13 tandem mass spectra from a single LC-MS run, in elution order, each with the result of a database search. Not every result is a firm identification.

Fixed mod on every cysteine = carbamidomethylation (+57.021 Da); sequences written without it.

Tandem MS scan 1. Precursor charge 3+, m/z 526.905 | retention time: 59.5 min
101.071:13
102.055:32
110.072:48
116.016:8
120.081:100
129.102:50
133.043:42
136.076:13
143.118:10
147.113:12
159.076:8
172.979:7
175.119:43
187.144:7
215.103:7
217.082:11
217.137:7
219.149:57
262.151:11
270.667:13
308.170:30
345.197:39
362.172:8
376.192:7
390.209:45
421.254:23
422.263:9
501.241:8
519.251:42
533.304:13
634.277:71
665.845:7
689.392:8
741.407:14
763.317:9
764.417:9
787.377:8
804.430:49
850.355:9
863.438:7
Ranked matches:
  GLHIFCSEDEQSR at M+1	99%
Fragment annotation:
ion	m/z
y1	175.119
y2	262.151
y3	390.209
y4	519.251
y5	634.277
y6	763.317
y7	850.355
b3	308.170
b4	421.254
y4-H2O	501.241
a2	143.118
internal SE	217.082
imm Q	101.071
imm E	102.055
imm H	110.072
imm F	120.081
imm C(cam)	133.043

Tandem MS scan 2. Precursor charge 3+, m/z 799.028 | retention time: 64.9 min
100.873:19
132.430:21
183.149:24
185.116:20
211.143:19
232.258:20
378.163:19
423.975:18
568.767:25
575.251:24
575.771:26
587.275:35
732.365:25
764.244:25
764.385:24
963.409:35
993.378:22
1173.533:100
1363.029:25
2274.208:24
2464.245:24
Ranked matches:
  KFQDLCEGN[+0.9840]GAPLSSAEDNGQR at M+1	30%
  KFQDLCEGNGAPLSSAEDNGQR at M+2	25%
Deamidation and a 13C precursor both add about 1 Da.
Fragment annotation (best match):
ion	m/z
y9	963.409
y11	1173.533
y11 2+	587.275

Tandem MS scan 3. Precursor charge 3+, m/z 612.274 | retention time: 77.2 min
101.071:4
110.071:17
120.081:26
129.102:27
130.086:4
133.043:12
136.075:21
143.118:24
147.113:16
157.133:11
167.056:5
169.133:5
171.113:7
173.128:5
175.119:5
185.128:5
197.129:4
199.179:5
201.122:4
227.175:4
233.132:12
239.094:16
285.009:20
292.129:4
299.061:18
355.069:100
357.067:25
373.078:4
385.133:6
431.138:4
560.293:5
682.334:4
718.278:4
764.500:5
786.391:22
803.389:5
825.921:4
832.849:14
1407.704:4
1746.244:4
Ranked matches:
  AVPDGDWFCPECRPK at M+1	75%
Fragment annotation:
ion	m/z
y1	147.113
y4	560.293
y6	786.391
b2	171.113
y1-H2O	129.102
y1-NH3	130.086
a2	143.118
internal PDGD	385.133
imm F	120.081
imm C(cam)	133.043

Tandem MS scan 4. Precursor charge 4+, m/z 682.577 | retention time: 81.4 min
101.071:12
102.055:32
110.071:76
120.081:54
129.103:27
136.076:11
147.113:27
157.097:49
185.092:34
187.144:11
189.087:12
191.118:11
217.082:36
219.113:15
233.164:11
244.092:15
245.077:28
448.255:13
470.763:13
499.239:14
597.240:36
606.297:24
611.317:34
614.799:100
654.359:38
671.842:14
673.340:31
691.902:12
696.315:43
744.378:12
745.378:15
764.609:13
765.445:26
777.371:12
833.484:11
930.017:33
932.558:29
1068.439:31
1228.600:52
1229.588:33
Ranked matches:
  HACVEVQDEVAFIPNDVHFEKDK at M+1	60%
Fragment annotation:
ion	m/z
y1	147.113
y10	1228.600
y10 2+	614.799
b5	597.240
b6	696.315
b9	1068.439
y1-H2O	129.103
y10-NH3 2+	606.297
internal AF-CO	191.118
internal DE-CO	217.082
internal AF	219.113
internal QD	244.092
internal DE	245.077
imm Q	101.071
imm E	102.055
imm H	110.071
imm F	120.081

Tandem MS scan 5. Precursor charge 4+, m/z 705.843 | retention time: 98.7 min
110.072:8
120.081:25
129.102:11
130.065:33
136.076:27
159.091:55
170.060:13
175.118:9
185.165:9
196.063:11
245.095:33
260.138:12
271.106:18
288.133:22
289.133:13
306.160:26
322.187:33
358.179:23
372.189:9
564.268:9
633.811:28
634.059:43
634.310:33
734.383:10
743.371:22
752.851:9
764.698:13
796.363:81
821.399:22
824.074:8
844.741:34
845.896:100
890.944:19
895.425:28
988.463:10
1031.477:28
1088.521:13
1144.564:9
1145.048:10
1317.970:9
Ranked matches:
  WTPM[+15.9949]LISNAVVSEEEREAEKEAER at M+1	80%
  WTPM[+15.9949]LISN[+0.9840]AVVSEEEREAEKEAER	5%
Deamidation and a 13C precursor both add about 1 Da.
Fragment annotation (best match):
ion	m/z
y1	175.118
y12 2+	752.851
y13 2+	796.363
y14 2+	845.896
y14 3+	564.268
y15 2+	895.425
y18 2+	1031.477
y20 2+	1144.564
y22 3+	844.741
y22 4+	633.811
b2	288.133
y3-NH3	358.179
y6-H2O	743.371
y6-H2O 2+	372.189
a2	260.138
internal PM[+15.9949]	245.095
imm W	159.091
y22 4+ isotope	634.059
y22 4+ 2nd isotope	634.310

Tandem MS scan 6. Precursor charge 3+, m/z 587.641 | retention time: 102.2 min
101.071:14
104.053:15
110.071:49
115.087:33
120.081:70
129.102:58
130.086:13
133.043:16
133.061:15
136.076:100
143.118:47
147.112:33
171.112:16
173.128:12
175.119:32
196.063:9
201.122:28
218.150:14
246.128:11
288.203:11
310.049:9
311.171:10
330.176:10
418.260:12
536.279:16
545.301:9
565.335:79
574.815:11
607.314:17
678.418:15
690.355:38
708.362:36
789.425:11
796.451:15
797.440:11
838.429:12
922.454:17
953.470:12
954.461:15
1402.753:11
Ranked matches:
  AVDHLATVDCIFSLAK at M+1	99%
Fragment annotation:
ion	m/z
y1	147.112
y2	218.150
y4	418.260
y5	565.335
y6	678.418
y7	838.429
y8	953.470
b2	171.112
b5	536.279
b6	607.314
b7	708.362
b9	922.454
y1-H2O	129.102
y1-NH3	130.086
y2-NH3	201.122
b7-H2O	690.355
b8-H2O	789.425
a2	143.118
imm H	110.071
imm F	120.081
imm C(cam)	133.043

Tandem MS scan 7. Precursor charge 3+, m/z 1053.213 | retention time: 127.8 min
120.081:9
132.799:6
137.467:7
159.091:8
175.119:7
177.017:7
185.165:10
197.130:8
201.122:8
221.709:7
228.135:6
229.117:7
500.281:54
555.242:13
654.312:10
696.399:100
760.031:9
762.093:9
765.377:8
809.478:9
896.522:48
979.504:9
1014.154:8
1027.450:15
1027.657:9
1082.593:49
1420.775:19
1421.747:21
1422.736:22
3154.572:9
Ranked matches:
  LDITSLQAAQHELPAAEGEVWSLPVPVER at M+2	45%
  LDITSLQAAQ[+0.9840]HELPAAEGEVWSLPVPVER at M+1	25%
  LDITSLQ[+0.9840]AAQHELPAAEGEVWSLPVPVER at M+1	20%
Deamidation and a 13C precursor both add about 1 Da.
Fragment annotation (best match):
ion	m/z
y1	175.119
y4	500.281
y6	696.399
y7	809.478
y8	896.522
y9	1082.593
b2	229.117
a2	201.122
internal PAAEGE	555.242
imm W	159.091

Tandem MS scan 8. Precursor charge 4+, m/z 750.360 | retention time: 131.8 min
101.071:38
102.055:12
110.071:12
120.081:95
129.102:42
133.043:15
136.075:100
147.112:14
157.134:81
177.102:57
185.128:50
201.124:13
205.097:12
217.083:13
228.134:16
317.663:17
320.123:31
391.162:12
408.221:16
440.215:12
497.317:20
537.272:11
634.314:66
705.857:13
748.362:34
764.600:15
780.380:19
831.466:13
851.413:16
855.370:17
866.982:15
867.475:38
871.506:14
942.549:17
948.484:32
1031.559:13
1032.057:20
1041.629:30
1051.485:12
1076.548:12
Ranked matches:
  GFDALQYQEHLDYEIVQSLNPEFNK at M+1	85%
Fragment annotation:
ion	m/z
y1	147.112
y3	408.221
y4	537.272
y5	634.314
y5 2+	317.663
y6	748.362
y8	948.484
y9	1076.548
b2	205.097
b3	320.123
b4	391.162
b14 2+	855.370
y1-H2O	129.102
a2	177.102
internal AL-CO	157.134
internal AL	185.128
internal SL	201.124
internal VQ	228.134
imm Q	101.071
imm E	102.055
imm H	110.071
imm F	120.081
imm Y	136.075

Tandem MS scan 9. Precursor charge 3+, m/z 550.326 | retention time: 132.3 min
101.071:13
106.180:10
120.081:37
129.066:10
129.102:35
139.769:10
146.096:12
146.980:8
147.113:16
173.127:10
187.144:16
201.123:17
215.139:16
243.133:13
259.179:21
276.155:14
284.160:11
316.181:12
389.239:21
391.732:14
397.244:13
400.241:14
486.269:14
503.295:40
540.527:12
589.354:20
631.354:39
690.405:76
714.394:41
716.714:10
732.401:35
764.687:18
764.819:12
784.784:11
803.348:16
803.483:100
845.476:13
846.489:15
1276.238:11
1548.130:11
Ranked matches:
  KNFIQTILTSLIEK at M+1	99%
Fragment annotation:
ion	m/z
y1	147.113
y2	276.155
y3	389.239
y5	589.354
y6	690.405
y7	803.483
b4	503.295
b5	631.354
b5 2+	316.181
b6	732.401
y1-H2O	129.102
b4-NH3	486.269
b6-H2O	714.394
internal SL-CO	173.127
internal TI-CO	187.144
internal SL	201.123
internal TI	215.139
internal IE	243.133
imm Q	101.071
imm F	120.081

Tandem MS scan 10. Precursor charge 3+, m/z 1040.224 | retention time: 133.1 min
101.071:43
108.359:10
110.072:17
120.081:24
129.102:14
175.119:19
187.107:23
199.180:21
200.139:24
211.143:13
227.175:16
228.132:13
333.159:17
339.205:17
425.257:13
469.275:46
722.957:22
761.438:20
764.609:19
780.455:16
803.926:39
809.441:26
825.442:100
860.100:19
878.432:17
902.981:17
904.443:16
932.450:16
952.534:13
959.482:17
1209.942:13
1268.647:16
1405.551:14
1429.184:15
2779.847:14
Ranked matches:
  LLQNILDAGFQ[+0.9840]VPTPIQMQAIPVM[+15.9949]LHGR at M+1	55%
  LLQNILDAGFQVPTPIQMQAIPVM[+15.9949]LHGR at M+2	25%
  LLQN[+0.9840]ILDAGFQVPTPIQMQAIPVM[+15.9949]LHGR at M+1	5%
Deamidation and a 13C precursor both add about 1 Da.
Fragment annotation (best match):
ion	m/z
y1	175.119
y7	825.442
y11	1268.647
y14 2+	803.926
y16 2+	902.981
y17 2+	952.534
b2	227.175
b4	469.275
y7-CH4SO	761.438
a2	199.180
internal NI-CO	200.139
internal PI	211.143
internal NI	228.132
imm Q	101.071
imm H	110.072
imm F	120.081

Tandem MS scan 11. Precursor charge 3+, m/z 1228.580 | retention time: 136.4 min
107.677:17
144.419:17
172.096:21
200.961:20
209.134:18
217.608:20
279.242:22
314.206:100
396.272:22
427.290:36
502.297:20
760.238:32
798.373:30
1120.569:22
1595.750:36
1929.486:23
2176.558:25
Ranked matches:
  SLLLLPGLENVEMMDESSEPYSESTENSQLNVK at M+1	55%
  SLLLLPGLEN[+0.9840]VEMMDESSEPYSESTENSQLNVK	5%
Deamidation and a 13C precursor both add about 1 Da.
Fragment annotation (best match):
ion	m/z
y14	1595.750
y14 2+	798.373
b3	314.206
b4	427.290

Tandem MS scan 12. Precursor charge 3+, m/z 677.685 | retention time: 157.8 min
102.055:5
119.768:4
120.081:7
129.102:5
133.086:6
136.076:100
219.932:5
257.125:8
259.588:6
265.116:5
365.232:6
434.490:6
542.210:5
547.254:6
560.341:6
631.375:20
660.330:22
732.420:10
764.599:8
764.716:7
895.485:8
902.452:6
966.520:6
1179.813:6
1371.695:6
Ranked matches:
  [+42.0106]-TFQQILEYAYTATLQAK	80%
Fragment annotation:
ion	m/z
y5	560.341
y6	631.375
y7	732.420
y8	895.485
y9	966.520
y12	1371.695
b4	547.254
b5	660.330
b7	902.452
y1-H2O	129.102
internal QQ	257.125
internal YT	265.116
imm E	102.055
imm F	120.081
imm Y	136.076

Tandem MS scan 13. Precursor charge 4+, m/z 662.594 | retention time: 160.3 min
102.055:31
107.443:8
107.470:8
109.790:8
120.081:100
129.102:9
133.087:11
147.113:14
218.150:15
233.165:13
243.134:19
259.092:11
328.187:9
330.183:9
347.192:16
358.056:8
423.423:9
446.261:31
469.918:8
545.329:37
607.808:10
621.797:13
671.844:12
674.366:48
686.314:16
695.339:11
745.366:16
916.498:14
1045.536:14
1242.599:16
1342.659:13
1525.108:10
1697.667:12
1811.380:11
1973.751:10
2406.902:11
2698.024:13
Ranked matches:
  SPSDLWKEDLAVFIEELEVVEAK at M+1	90%
Fragment annotation:
ion	m/z
y1	147.113
y2	218.150
y3	347.192
y4	446.261
y5	545.329
y6	674.366
y8	916.498
y9	1045.536
b6	686.314
b11	1242.599
b11 2+	621.797
y1-H2O	129.102
internal IE	243.134
internal EE	259.092
internal EVV	328.187
imm E	102.055
imm F	120.081

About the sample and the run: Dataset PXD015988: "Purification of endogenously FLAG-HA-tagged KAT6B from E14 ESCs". Species sampled: Mus musculus. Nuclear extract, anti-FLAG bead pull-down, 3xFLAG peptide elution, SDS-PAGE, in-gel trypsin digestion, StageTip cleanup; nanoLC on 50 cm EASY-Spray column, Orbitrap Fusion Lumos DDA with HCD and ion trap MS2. The sample: strain: E14 embryonic stem cells; material: nuclear extract; genotype: endogenous N-terminal FLAG-HA-tagged Kat6b; treatment: FLAG affinity purification, bait KAT6B; extract: anti-FLAG pull-down eluate, in-gel trypsin digest. The proteins were cleaved with trypsin. Fragment spectra were generated by HCD and measured on Orbitrap Fusion Lumos.